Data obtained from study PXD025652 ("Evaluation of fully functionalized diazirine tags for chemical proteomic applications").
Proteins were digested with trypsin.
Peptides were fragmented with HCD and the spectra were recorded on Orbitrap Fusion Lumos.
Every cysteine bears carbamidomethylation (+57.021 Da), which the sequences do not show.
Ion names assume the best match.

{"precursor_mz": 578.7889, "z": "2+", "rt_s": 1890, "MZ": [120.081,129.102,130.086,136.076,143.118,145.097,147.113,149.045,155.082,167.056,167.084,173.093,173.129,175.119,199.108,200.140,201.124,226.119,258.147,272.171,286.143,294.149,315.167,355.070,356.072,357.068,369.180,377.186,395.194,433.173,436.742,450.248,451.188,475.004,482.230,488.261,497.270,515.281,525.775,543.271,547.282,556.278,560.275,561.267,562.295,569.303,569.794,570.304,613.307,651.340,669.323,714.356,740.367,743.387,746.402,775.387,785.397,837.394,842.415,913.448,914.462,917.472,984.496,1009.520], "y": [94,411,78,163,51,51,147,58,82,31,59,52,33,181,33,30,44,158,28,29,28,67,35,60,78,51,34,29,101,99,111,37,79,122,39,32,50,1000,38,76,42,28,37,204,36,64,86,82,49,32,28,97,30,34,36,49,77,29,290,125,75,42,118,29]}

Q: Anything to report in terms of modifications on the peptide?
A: No modifications to list.

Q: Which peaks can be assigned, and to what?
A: Imm-F (120.081), Imm-Y (136.076), a2 (145.097), b2-H2O (155.082), b2 (173.093), y1 (175.119), b3-H2O (226.119), b4 (315.167), y3 (450.248), y10²⁺ (543.271), precursor-H2O²⁺ (569.794), y4 (613.307), y5 (714.356), y6 (785.397), y7 (842.415), y8 (913.448), y9 (984.496)

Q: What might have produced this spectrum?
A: ATAAGATYFQR
Reliability: near certain, 99%

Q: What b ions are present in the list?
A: b2 and b4.

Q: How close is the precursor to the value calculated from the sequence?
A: The m/z should be 578.7909 in theory, so the error is -3.5 ppm.